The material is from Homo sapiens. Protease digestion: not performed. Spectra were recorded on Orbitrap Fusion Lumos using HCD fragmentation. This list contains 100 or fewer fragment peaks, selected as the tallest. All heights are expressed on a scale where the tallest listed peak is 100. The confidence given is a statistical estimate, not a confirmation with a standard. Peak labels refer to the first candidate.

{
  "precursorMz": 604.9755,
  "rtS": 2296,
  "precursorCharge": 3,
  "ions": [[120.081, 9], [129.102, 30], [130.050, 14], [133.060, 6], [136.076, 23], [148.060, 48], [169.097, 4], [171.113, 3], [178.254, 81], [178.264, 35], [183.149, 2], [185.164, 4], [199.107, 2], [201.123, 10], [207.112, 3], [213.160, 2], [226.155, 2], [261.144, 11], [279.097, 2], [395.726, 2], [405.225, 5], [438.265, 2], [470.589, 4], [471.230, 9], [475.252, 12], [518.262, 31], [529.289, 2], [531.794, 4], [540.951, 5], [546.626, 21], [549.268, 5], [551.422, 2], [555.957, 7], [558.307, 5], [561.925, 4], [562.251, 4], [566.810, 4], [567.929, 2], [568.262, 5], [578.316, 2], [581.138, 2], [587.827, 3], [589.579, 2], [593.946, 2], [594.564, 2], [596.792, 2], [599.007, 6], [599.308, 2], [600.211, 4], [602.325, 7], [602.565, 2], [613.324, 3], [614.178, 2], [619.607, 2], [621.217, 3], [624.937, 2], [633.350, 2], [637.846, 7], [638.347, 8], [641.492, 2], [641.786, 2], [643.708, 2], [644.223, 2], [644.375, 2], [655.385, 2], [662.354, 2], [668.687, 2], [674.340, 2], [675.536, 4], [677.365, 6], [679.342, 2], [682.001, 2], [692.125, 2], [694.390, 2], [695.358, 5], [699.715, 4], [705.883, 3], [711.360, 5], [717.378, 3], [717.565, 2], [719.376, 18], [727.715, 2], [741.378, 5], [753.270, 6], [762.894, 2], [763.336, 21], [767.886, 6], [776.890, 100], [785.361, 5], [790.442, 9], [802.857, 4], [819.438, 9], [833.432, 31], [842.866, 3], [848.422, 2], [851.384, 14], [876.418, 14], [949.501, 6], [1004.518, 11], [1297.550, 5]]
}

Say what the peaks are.
y1 at 148.060, y2 at 261.144, b4 at 471.230, b6 at 763.336, b7 at 876.418, b8 at 1004.518, b9²⁺ at 566.810, b10²⁺ at 602.325, b11²⁺ at 637.846, b12²⁺ at 719.376, b13²⁺ at 776.890, b14²⁺ at 833.432, y1-H2O at 130.050, b13-H2O²⁺ at 767.886, a7 at 848.422, immonium Y at 136.076, b11²⁺ 13C at 638.347

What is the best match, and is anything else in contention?
AQRDYELKKAAYDIE
ID confidence: very strong

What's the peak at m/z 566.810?
That peak, m/z 566.810, is b9²⁺: the first 9 residues (AQRDYELKK), charge 2+.

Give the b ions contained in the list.
b4, b6, b7, b8, b9, b10, b11, b12, b13 and b14.